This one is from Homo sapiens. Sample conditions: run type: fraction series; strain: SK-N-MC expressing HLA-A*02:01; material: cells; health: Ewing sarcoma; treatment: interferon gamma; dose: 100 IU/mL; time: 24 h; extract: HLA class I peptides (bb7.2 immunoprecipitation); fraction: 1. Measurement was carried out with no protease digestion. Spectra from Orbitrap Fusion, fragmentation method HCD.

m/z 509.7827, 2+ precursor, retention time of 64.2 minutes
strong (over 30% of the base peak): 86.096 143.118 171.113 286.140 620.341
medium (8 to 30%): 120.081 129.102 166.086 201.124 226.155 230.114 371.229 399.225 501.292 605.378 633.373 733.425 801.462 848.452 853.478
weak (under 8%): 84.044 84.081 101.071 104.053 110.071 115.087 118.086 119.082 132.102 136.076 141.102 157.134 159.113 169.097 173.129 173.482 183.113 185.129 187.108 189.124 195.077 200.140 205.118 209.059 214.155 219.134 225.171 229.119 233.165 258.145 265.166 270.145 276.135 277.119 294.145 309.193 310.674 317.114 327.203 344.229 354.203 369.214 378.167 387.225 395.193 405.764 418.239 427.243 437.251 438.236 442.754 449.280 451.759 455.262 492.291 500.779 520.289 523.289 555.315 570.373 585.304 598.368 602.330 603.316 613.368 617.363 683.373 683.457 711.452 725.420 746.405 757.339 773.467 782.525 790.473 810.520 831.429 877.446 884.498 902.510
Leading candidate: GLDIPKTQF (confident)
PTMs: none
Monoisotopic mass: 1017.5495 Da
Precursor mass error: +1.3 ppm
Share of listed intensity explained: 68%
Protein match: DNA-directed RNA polymerase I subunit RPA1 (POLR1A, O95602)
Protein positions: 1023-1031
What each peak is: y5 (620.341) | a2 (143.118) | imm(L/I) (86.096) | b3 (286.140) | b2 (171.113) | y7 (848.452) | int. PK (226.155) | a4 (371.229) | b4 (399.225) | imm(F) (120.081) | y1 (166.086) | b8 (853.478) | int. LD-CO (201.124) | int. TQ (230.114) | y6 (733.425) | imm(K-NH3) (84.081) | y5-NH3 (603.316) | int. PKT (327.203) | int. PKTQ (455.262) | int. LD (229.119) | parent-H2O++ (500.779) | y3 (395.193) | y4 (523.289) | y5-H2O (602.330) | y2-NH3 (277.119) | y2-H2O (276.135) | imm(Q-NH3) (84.044) | y3-NH3 (378.167) | y2 (294.145) | int. PKT-H2O (309.193) | b8++ (427.243) | imm(Q) (101.071) | y7-NH3 (831.429) | b8-H2O++ (418.239) | b7 (725.420) | a3 (258.145) | y5++ (310.674)